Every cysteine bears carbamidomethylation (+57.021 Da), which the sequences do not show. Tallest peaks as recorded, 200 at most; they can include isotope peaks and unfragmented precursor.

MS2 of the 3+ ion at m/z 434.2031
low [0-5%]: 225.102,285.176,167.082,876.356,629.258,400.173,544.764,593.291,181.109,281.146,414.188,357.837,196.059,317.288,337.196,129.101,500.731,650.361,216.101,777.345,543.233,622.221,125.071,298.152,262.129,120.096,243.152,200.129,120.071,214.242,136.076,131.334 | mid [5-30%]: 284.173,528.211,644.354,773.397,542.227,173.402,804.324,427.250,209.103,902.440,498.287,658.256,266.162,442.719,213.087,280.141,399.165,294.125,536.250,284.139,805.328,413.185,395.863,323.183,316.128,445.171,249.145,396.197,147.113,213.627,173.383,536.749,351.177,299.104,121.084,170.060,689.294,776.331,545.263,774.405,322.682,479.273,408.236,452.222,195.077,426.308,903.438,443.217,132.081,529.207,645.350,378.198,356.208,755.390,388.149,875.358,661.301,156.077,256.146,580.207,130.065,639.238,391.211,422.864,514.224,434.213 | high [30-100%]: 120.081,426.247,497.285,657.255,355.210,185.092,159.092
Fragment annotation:
  147.113 y1 +K
  284.173 y2 +H
  355.210 y3 +A
  426.247 y4 +A
  213.627 y4 2+
  497.285 y5 +A
  249.145 y5 2+
  644.354 y6 +F
  322.682 y6 2+
  773.397 y7 +E
  902.440 y8 +Q(+0.98)
  544.764 y9 2+ +W
  593.291 y10 2+ +P
  395.863 y10 3+
  213.087 b2 +DP
  399.165 b3 +W
  528.211 b4 +Q(+0.98)
  657.255 b5 +E
  804.324 b6 +F
  875.358 b7 +A
  129.101 y1-H2O
  266.162 y2-H2O
  408.236 y4-H2O
  755.390 y7-H2O
  378.198 y7-H2O 2+
  442.719 y8-H2O 2+
  536.250 y9-NH3 2+
  195.077 b2-H2O
  639.238 b5-H2O
  185.092 a2
  629.258 a5
  776.331 a6
  181.109 int AH-CO
  209.103 int AH
  256.146 int PW-CO
  280.141 int AAH
  284.139 int PW
  316.128 int WQ(+0.98)
  351.177 int AAAH
  413.185 int PWQ(+0.98)
  445.171 int WQ(+0.98)E
  542.227 int PWQ(+0.98)E
  689.294 int PWQ(+0.98)EF
  120.081 F immonium
  159.092 W immonium
  121.084 F immonium iso1
  281.146 int AAH iso1
  285.176 y2 iso1
  396.197 y10 3+ iso1
  400.173 b3 iso1
  414.188 int PWQ(+0.98) iso1
  427.250 y4 iso1
  443.217 y8-H2O 2+ iso1
  498.287 y5 iso1
  536.749 y9-NH3 2+ iso1
  543.233 int PWQ(+0.98)E iso1
  658.256 b5 iso1
  774.405 y7 iso1
  805.328 b6 iso1
  876.356 b7 iso1
  903.438 y8 iso1
Likeliest peptide: DPWQ(+0.98)EFAAAHK
Probability correct: 0.99
PTMs: deamidation on Q4; Monoisotopic mass: 1299.5884 Da; Precursor mass error: -0.7 ppm; Matched intensity: 80%; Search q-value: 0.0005; Taxon: Ferrimicrobium acidiphilum; Stretches of unproven order: none

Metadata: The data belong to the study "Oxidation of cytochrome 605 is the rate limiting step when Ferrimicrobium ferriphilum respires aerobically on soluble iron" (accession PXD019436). Species: Ferrimicrobium acidiphilum DSM 19497. The protease used was trypsin. The measurements used Orbitrap Fusion as the mass spectrometer and HCD for fragmentation.